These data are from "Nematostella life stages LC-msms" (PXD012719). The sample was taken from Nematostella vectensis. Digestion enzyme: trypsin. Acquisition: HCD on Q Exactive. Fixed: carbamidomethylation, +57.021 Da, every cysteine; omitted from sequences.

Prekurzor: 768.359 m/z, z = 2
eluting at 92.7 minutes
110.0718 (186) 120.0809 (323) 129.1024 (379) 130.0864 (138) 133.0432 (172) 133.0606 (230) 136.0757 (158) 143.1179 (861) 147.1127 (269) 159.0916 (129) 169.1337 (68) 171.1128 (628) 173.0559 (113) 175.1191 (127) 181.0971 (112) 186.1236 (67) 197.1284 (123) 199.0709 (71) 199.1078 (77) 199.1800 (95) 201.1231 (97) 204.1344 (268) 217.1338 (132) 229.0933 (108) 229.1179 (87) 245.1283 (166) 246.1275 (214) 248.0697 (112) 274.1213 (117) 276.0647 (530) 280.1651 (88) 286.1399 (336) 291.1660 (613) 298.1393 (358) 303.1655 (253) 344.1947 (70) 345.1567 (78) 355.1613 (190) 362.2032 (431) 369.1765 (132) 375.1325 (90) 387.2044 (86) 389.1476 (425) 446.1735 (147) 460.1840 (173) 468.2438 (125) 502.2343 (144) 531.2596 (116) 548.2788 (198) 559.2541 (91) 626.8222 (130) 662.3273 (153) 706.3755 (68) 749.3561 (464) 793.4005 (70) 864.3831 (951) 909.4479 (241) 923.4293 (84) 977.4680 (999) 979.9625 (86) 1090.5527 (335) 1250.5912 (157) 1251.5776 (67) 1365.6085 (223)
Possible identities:
  AVDCLLDSNWASGK (99%)
Modifications: only the fixed ones; Theoretical neutral mass: 1534.7086 Da; Matched intensity: 71%; Bond coverage: 12 of 13; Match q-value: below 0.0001; Species: Nematostella vectensis; Stretches of unproven order: A1-V2
Ions assigned:
147.1127: y1
204.1344: y2
291.1660: y3
362.2032: y4
548.2788: y5
662.3273: y6
749.3561: y7
864.3831: y8
977.4680: y9
1090.5527: y10
1250.5912: y11
1365.6085: y12
171.1128: b2
286.1399: b3
446.1735: b4
559.2541: b5
129.1024: y1-H2O
130.0864: y1-NH3
186.1236: y2-H2O
344.1947: y4-H2O
531.2596: y5-NH3
143.1179: a2
201.1231: internal LD-CO
229.1179: internal LD
246.1275: internal CL-CO
248.0697: internal DC-CO
274.1213: internal CL
276.0647: internal DC
345.1567: internal WAS
375.1325: internal VDC
387.2044: internal CLL
389.1476: internal DCL
502.2343: internal DCLL
133.0432: immonium C(cam)
159.0916: immonium W